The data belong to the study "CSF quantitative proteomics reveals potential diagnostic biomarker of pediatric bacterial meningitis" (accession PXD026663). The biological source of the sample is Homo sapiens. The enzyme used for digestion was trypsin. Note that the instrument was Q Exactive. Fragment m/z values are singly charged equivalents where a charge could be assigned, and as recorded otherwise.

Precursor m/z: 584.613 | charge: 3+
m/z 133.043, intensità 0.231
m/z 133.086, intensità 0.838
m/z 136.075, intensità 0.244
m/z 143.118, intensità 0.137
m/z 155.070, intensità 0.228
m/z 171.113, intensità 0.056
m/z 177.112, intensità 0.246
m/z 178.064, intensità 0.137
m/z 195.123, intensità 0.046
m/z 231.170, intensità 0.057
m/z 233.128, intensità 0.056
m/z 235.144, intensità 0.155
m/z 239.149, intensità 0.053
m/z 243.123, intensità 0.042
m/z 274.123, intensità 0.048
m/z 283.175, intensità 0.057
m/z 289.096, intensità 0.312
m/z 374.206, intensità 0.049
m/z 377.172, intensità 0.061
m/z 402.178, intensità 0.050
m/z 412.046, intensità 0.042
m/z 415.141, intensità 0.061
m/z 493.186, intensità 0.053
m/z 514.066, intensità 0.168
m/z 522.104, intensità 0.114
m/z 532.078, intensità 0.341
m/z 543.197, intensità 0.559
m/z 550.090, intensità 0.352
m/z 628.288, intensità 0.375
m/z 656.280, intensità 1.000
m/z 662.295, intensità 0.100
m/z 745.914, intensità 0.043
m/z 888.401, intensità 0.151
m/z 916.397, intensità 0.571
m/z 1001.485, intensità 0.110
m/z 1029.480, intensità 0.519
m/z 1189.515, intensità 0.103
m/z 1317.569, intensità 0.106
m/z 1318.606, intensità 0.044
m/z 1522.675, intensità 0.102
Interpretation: C[Pyro-carbamidomethyl]RDQLPYIC[Carbamidomethyl]QFGIV
Reliability: 70%
Competing matches: none of these (30%)
Assignments:
- 231.170: y2
- 415.141: b3
- 543.197: b4
- 656.280: b5
- 377.172: b6^2
- 916.397: b7
- 1029.480: b8
- 1189.515: b9
- 1317.569: b10
- 628.288: a5
- 888.401: a7
- 1001.485: a8
- 143.118: internal-GI-CO
- 171.113: internal-GI
- 274.123: internal-IC[Carbamidomethyl]
- 289.096: internal-C[Carbamidomethyl]Q
- 374.206: internal-LPY
- 402.178: internal-IC[Carbamidomethyl]Q
- 493.186: internal-C[Carbamidomethyl]QFG
- 662.295: internal-PYIC[Carbamidomethyl]Q
- 133.043: imm C(cam)
- 136.075: imm Y